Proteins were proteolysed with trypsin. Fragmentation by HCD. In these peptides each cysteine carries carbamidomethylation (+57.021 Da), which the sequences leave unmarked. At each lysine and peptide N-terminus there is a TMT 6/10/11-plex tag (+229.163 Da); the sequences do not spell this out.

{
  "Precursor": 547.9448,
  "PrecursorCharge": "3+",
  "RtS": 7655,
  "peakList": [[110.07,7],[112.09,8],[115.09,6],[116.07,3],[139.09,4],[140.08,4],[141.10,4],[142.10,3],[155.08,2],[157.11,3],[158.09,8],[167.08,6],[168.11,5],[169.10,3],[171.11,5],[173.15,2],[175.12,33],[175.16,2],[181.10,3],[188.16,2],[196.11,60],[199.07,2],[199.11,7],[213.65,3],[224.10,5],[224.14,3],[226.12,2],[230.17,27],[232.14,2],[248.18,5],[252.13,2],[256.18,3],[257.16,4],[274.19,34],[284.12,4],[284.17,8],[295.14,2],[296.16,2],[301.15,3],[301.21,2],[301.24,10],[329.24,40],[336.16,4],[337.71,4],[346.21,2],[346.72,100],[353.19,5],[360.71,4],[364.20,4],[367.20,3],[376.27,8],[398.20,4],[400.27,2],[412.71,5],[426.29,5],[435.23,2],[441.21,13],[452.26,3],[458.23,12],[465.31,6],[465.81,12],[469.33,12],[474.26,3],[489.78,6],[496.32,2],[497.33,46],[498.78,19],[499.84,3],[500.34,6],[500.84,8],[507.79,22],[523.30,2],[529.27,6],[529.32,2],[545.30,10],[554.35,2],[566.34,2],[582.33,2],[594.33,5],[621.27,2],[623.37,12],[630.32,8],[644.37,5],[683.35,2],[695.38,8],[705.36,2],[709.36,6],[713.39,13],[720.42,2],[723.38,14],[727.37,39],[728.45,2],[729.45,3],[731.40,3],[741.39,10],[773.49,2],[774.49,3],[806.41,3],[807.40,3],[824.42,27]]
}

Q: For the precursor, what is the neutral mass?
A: 1640.813 Da, which is the difference m/z − 1.00728 multiplied by 3.

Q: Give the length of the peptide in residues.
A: 14 residues in total.

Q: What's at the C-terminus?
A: Arginine [R].

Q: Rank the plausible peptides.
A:
#1 VPAGS[Phospho]PPPTAPGER 99%

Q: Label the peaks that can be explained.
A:
175.12: y(1)
181.10: y(3)²⁺
458.23: y(4)
529.27: y(5)
630.32: y(6)
727.37: y(7)
824.42: y(8)
412.71: y(8)²⁺
329.24: b(1)
426.29: b(2)
497.33: b(3)
554.35: b(4)
157.11: y(1)-H2O
158.09: y(1)-NH3
441.21: y(4)-NH3
709.36: y(7)-H2O
806.41: y(8)-H2O
807.40: y(8)-NH3
623.37: b(5)-H3PO4
720.42: b(6)-H3PO4
301.24: a(1)
469.33: a(3)
226.12: int. PAG
284.12: int. PGE
296.16: int. PPT
367.20: int. PPTA
112.09: imm(R-NH3)
230.17: cleaved tag

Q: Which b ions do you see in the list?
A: b1, b2, b3 and b4.